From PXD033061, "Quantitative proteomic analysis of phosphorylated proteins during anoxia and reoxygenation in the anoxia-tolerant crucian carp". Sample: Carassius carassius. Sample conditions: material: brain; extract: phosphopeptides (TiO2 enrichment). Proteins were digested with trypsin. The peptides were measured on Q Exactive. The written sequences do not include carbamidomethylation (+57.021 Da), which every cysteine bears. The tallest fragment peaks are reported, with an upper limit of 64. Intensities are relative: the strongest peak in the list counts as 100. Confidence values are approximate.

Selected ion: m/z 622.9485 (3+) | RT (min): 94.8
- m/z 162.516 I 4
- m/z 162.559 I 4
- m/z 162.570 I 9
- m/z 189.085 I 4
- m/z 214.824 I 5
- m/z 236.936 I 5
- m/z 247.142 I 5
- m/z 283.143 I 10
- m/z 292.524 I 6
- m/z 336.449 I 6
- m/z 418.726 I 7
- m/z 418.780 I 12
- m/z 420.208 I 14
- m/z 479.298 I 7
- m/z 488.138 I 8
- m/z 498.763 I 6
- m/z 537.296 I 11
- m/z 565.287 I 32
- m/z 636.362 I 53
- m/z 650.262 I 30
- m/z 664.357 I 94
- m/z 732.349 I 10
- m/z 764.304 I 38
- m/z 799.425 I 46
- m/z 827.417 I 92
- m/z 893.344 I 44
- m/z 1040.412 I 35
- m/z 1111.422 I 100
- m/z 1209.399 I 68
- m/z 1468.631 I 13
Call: RGFGFVYFEDNDSADK - good
Formula: C84H115N21O28 | Bonds covered: 6 of 15 | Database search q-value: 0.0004 | Neutral mass: 1865.824 Da | Stretches of unproven order: R1-F5, D10-D12, S13-K16
What each peak is:
664.357  b6
827.417  b7
636.362  a6
799.425  a7
893.344  y8
764.304  y7
1040.412  y9
565.287  b5
420.208  y4
537.296  a5
283.143  b5(2+)
247.142  FV internal